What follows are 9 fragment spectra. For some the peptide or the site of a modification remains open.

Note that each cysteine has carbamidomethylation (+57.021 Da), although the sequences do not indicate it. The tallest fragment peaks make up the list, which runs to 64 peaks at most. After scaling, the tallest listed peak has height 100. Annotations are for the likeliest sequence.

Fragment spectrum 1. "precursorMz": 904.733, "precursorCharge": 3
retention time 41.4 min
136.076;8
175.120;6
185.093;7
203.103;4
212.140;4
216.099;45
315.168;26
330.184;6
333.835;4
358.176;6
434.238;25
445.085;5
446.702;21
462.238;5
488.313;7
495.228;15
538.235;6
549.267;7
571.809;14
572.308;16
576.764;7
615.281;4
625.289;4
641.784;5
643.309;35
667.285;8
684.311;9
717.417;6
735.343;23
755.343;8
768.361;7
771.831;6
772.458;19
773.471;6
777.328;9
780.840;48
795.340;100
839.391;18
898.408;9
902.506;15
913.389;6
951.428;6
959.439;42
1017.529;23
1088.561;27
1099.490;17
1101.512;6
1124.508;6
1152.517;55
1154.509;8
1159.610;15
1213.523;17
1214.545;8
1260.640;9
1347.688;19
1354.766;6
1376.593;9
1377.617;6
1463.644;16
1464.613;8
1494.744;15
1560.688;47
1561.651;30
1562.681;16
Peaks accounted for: 136.076 [imm Y], 175.120 [y1], 185.093 [internal PS], 330.184 [y3-NH3], 358.176 [internal PPY], 434.238 [y4], 446.702 [b9²⁺], 495.228 [b10²⁺], 538.235 [b6], 549.267 [y5], 576.764 [b11²⁺], 625.289 [b12²⁺], 667.285 [b7], 735.343 [y6], 771.831 [y13-H2O²⁺], 777.328 [b8-H2O], 780.840 [y13²⁺], 795.340 [b8], 898.408 [y7], 959.439 [y16²⁺], 1099.490 [y9], 1152.517 [b11], 1213.523 [y10], 1376.593 [y11], 1463.644 [y12], 1560.688 [y13]
Best hit: AGGSHQEQPPYPSYNSNYWN[Deamidated]STAR, probability 99%
Theoretical neutral mass: 2711.1637 Da

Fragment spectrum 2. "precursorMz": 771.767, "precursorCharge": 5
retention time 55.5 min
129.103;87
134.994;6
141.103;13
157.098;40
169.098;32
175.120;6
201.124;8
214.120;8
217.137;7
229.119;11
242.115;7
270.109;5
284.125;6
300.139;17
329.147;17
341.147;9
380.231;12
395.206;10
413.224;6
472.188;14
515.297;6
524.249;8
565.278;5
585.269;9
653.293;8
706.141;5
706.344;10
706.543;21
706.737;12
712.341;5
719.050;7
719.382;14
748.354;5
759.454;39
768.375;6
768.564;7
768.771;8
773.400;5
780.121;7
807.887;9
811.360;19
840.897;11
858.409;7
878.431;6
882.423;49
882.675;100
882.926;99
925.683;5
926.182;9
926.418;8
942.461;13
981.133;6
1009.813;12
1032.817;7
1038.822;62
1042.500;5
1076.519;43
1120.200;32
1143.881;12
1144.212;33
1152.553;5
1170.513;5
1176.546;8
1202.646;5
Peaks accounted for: 129.103 [a2], 157.098 [b2], 175.120 [y1], 214.120 [b3], 270.109 [internal GDP], 284.125 [internal DPA], 300.139 [internal PAM], 329.147 [b4], 341.147 [internal GDPA], 395.206 [y3], 413.224 [internal PAMI], 524.249 [y4], 653.293 [y5], 811.360 [y7], 942.461 [y23³⁺], 1009.813 [y25³⁺], 1038.822 [y26³⁺], 1076.519 [y27³⁺], 1120.200 [y28³⁺], 1143.881 [y29³⁺], 1144.212 [y29³⁺ iso1]
Best hit: GVGDPAMISSDTSYLSSRGRMIKWFWDSAEEGYR, probability 90%
Theoretical neutral mass: 3853.7828 Da

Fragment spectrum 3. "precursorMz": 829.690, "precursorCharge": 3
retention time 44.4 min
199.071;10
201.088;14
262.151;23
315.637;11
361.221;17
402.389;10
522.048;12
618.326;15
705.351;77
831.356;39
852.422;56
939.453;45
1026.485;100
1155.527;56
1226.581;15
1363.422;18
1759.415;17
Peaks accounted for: 201.088 [internal AE], 262.151 [y2], 361.221 [y3], 618.326 [y5], 705.351 [y6], 852.422 [y7], 939.453 [y8], 1026.485 [y9], 1155.527 [y10]
Best hit: AADSQNSGEGN[Deamidated]TGAAESSFSQEVSR, probability 35% / AADSQN[Deamidated]SGEGNTGAAESSFSQEVSR, probability 35% / AADSQ[Deamidated]NSGEGNTGAAESSFSQEVSR, probability 20%
The peaks do not settle the modification site.

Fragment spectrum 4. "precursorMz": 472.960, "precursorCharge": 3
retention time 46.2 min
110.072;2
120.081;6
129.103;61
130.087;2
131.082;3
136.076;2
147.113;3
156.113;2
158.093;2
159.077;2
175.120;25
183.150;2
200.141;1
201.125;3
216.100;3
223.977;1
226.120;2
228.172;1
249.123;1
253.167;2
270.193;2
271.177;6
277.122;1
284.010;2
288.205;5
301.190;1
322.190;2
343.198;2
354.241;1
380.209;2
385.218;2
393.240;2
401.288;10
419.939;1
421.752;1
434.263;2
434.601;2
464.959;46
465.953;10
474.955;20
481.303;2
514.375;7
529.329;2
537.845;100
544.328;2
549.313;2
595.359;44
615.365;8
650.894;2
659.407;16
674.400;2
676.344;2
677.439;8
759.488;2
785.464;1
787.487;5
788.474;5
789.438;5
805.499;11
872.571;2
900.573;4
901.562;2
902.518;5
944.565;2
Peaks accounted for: 136.076 [imm Y], 158.093 [y1-NH3], 175.120 [y1], 228.172 [b2], 270.193 [y2-H2O], 271.177 [y2-NH3], 288.205 [y2], 343.198 [b3], 385.218 [internal DLR], 401.288 [y3], 481.303 [y7²⁺], 514.375 [y4], 529.329 [y8-NH3²⁺], 537.845 [y8²⁺], 595.359 [y9²⁺], 650.894 [y10-NH3²⁺], 659.407 [y10²⁺], 677.439 [y5], 788.474 [y6-NH3], 805.499 [y6], 944.565 [y7-NH3]
Best hit: VKDLRQYLILR, probability 99%
Theoretical neutral mass: 1415.8613 Da

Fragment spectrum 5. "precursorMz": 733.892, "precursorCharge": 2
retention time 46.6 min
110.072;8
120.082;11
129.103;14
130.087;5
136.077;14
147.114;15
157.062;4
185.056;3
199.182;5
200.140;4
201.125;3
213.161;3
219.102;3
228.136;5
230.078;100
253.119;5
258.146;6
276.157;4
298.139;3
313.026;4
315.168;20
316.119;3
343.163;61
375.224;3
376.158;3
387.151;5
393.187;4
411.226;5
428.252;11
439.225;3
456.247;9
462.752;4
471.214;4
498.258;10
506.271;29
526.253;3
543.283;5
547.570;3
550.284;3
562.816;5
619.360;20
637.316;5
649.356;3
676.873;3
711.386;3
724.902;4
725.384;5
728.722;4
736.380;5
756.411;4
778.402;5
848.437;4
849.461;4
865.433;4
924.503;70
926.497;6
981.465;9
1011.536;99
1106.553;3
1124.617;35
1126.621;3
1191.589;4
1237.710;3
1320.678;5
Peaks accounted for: 110.072 [imm H], 129.103 [y1-H2O], 130.087 [y1-NH3], 147.114 [y1], 201.125 [internal LS], 230.078 [b2], 258.146 [y2-H2O], 276.157 [y2], 315.168 [a3], 343.163 [b3], 375.224 [y3], 428.252 [a4], 439.225 [b4-NH3], 456.247 [b4], 462.752 [y8²⁺], 506.271 [y4], 526.253 [b5-NH3], 543.283 [b5], 550.284 [internal PAHIM], 562.816 [y10²⁺], 619.360 [y5], 649.356 [internal PAHIMV], 676.873 [y12²⁺], 711.386 [b7], 725.384 [precursor-NH3²⁺], 756.411 [y6], 848.437 [b8], 924.503 [y8], 1011.536 [y9], 1124.617 [y10], 1237.710 [y11], 1320.678 [b12]
Best hit: NN[Deamidated]LLSPAHIMVEK, probability 95%
Theoretical neutral mass: 1465.7599 Da

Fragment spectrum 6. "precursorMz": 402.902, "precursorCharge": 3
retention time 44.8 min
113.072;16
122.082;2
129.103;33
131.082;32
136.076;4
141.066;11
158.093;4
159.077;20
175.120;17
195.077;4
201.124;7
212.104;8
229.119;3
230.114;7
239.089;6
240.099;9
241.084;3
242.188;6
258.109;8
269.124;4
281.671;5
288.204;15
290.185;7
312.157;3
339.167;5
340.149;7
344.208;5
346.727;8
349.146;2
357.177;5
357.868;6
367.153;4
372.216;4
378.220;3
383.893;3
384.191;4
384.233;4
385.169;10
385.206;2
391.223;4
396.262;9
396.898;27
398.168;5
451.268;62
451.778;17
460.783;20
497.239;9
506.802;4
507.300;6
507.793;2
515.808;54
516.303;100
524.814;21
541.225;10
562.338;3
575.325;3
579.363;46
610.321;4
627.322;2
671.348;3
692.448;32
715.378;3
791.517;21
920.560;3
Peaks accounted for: 131.082 [a2], 136.076 [imm Y], 141.066 [b2-H2O], 158.093 [y1-NH3], 159.077 [b2], 175.120 [y1], 201.124 [internal EV-CO], 212.104 [internal TQ-H2O], 229.119 [internal EV], 230.114 [internal TQ], 240.099 [internal QE-H2O], 242.188 [internal LK], 258.109 [internal QE], 269.124 [b3-H2O], 281.671 [y4-NH3²⁺], 288.204 [y2], 290.185 [y4²⁺], 339.167 [internal QEV-H2O], 346.727 [y5²⁺], 357.177 [internal QEV], 383.893 [y9³⁺], 396.262 [y6²⁺], 396.898 [precursor-H2O³⁺], 398.168 [b4-H2O], 451.268 [y3], 451.778 [y7-H2O²⁺], 460.783 [y7²⁺], 497.239 [b5-H2O], 515.808 [y8-H2O²⁺], 516.303 [y8-NH3²⁺], 524.814 [y8²⁺], 562.338 [y4-NH3], 579.363 [y4], 610.321 [b6-H2O], 692.448 [y5], 791.517 [y6], 920.560 [y7]
Best hit: GTQEVLKYLR, probability 99%
Theoretical neutral mass: 1205.6768 Da

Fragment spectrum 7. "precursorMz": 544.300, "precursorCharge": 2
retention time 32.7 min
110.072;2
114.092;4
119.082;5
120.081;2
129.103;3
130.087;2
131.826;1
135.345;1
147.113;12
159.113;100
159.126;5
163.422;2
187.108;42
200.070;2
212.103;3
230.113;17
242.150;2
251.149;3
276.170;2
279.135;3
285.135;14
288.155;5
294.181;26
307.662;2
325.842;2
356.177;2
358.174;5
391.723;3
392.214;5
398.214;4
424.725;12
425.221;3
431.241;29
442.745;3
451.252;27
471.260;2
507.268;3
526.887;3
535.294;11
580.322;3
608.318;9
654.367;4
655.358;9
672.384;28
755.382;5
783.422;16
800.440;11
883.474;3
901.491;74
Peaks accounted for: 110.072 [imm H], 120.081 [imm F], 129.103 [y1-H2O], 130.087 [y1-NH3], 147.113 [y1], 159.113 [a2], 187.108 [b2], 212.103 [internal TQ-H2O], 230.113 [internal TQ], 242.150 [internal QI], 251.149 [internal IH], 276.170 [y2-H2O], 285.135 [internal HF], 288.155 [b3], 294.181 [y2], 358.174 [internal TQQ], 392.214 [y6-NH3²⁺], 431.241 [y3], 451.252 [y7²⁺], 471.260 [internal TQQI], 507.268 [internal QQIH], 535.294 [precursor-H2O²⁺], 655.358 [y5-NH3], 672.384 [y5], 783.422 [y6-NH3], 800.440 [y6], 883.474 [y7-H2O], 901.491 [y7]
Best hit: SVTQQIHFK, probability 99%
Theoretical neutral mass: 1086.5822 Da

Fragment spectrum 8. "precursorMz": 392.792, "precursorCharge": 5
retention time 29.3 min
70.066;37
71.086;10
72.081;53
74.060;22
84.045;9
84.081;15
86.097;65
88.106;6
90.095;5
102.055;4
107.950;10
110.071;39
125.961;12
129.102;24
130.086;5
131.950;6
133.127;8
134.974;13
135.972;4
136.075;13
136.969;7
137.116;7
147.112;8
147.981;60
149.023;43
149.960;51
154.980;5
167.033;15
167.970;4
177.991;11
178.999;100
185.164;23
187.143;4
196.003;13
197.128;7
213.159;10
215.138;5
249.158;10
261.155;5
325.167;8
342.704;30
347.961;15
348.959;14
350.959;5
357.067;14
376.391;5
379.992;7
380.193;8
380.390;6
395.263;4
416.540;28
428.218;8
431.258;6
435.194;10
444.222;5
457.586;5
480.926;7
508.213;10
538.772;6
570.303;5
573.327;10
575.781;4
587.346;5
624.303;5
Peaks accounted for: 70.066 [imm P], 72.081 [imm V], 74.060 [y1²⁺], 84.045 [imm E-H2O], 84.081 [imm K-NH3], 86.097 [imm L/I], 102.055 [imm E], 110.071 [imm H], 129.102 [y1-H2O], 130.086 [y1-NH3], 147.112 [y1], 261.155 [y2], 379.992 [precursor-CH4SO⁵⁺], 380.193 [precursor-CH4SO⁵⁺ iso1], 380.390 [precursor-CH4SO⁵⁺ iso2], 416.540 [y12³⁺], 428.218 [y8²⁺], 431.258 [y4], 435.194 [b4-CH4SO], 575.781 [y11²⁺], 624.303 [y12²⁺]
Best hit: M[Oxidation]DVHITPGTHASEHAVNK, probability 90%
Theoretical neutral mass: 1958.9269 Da

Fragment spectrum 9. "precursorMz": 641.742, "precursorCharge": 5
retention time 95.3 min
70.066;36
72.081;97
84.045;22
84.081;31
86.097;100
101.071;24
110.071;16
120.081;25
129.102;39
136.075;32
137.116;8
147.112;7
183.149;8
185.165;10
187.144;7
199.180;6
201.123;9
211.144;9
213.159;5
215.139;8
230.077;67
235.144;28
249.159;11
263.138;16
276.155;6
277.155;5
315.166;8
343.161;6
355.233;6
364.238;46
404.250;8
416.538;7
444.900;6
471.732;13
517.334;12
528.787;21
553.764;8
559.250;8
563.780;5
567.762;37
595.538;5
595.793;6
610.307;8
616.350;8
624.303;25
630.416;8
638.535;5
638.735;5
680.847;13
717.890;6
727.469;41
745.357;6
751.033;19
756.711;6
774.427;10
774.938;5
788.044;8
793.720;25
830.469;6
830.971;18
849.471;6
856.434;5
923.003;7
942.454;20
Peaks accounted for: 70.066 [imm P], 72.081 [imm V], 84.045 [imm E-H2O], 84.081 [imm K-NH3], 86.097 [imm L/I], 101.071 [imm Q], 110.071 [imm H], 120.081 [imm F], 129.102 [y1-H2O], 147.112 [y1], 183.149 [internal PL-CO], 211.144 [internal PL], 276.155 [y2], 355.233 [y6-H2O²⁺], 364.238 [y6²⁺], 404.250 [y3], 416.538 [b11³⁺], 517.334 [y4], 559.250 [b10-NH3²⁺], 567.762 [b10²⁺], 624.303 [b11²⁺], 630.416 [y5], 680.847 [b12²⁺], 727.469 [y6], 751.033 [b19³⁺], 793.720 [b20³⁺], 849.471 [y14²⁺], 923.003 [y15²⁺]
Best hit: KSDVEDHSVHLLFSANRWEQVPLIKEK, probability 90%
Theoretical neutral mass: 3203.6727 Da

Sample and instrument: The sample is from Homo sapiens. The proteins had been digested by trypsin. How were the ions fragmented? By HCD.